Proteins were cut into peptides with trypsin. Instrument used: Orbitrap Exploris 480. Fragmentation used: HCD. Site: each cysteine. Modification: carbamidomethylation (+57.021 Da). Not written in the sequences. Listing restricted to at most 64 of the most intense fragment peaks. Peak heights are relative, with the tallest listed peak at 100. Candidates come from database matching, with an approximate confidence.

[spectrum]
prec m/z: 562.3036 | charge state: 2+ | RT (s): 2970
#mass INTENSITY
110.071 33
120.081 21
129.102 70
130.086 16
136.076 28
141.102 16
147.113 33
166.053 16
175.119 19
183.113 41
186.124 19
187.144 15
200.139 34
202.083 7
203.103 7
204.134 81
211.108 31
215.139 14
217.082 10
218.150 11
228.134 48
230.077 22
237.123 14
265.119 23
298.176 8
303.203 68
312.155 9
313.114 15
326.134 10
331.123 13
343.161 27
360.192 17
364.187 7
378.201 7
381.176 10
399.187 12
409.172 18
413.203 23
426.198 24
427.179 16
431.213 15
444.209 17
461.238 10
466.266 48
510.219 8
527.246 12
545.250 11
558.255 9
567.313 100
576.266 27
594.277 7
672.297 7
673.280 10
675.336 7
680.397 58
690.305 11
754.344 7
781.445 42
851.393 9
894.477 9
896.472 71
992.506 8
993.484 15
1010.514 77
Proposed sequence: INDTITYVGK (almost certain, 99%)
Modified residues: none
Precursor mass error: +0.5 ppm
Explained intensity: 74%
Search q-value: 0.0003
Measured neutral mass: 1122.593 Da
Order not shown by the fragments: none
Fragment assignments: y1-18 (129.102); y1-17 (130.086); immonium Y (136.076); y1 (147.113); y2-18 (186.124); int TI-28 (187.144); a2 (200.139); int ND-28 (202.083); y2 (204.134); b2-17 (211.108); int TI (215.139); int DT (217.082); b2 (228.134); int ND (230.077); int TY-28 (237.123); int TY (265.119); y3 (303.203); int NDT-18 (313.114); b3-17 (326.134); int NDT (331.123); b3 (343.161); int ITY-18 (360.192); int TYV (364.187); int ITY (378.201); b4-18 (426.198); b4-17 (427.179); int DTIT (431.213); b4 (444.209); y4 (466.266); y5 (567.313); y6 (680.397); y7 (781.445); y8 (896.472); y9-18 (992.506); y9-17 (993.484); y9 (1010.514)